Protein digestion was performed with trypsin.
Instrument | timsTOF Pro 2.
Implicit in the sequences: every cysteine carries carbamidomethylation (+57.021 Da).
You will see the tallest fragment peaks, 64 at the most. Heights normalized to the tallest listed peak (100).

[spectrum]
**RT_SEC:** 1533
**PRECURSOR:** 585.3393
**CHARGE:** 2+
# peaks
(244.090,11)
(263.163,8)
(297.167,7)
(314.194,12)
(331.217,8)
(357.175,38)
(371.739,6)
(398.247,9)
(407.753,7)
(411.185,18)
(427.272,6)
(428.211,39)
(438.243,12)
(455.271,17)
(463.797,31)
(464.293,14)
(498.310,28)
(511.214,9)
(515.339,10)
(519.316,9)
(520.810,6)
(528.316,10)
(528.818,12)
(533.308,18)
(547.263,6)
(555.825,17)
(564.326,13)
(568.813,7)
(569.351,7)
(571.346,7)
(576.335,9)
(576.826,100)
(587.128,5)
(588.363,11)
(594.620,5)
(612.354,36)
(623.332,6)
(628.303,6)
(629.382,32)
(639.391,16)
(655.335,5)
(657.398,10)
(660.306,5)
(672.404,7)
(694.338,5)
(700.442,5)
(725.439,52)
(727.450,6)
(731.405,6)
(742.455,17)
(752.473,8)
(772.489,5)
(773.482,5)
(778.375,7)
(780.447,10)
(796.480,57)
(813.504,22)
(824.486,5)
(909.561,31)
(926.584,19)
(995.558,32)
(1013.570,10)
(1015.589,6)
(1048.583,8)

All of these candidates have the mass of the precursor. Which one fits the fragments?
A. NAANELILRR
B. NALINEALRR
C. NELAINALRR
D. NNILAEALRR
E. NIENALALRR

C, sequence NELAINALRR.

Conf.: 99%
Peak assignments: 331.217 is y2 | 515.339 is y4 | 629.382 is y5 | 742.455 is y6 | 371.739 is y6^2 | 813.504 is y7 | 926.584 is y8 | 463.797 is y8^2 | 528.316 is y9^2 | 244.090 is b2 | 357.175 is b3 | 428.211 is b4 | 655.335 is b6 | 995.558 is b9 | 314.194 is y2-NH3 | 427.272 is y3-NH3 | 498.310 is y4-NH3 | 612.354 is y5-NH3 | 725.439 is y6-NH3 | 796.480 is y7-NH3 | 909.561 is y8-NH3 | 519.316 is y9-H2O^2 | 411.185 is b4-NH3 | 576.335 is precursor-H2O^2 | 576.826 is precursor-NH3^2 | 455.271 is int NALR | 528.818 is y9^2 isotope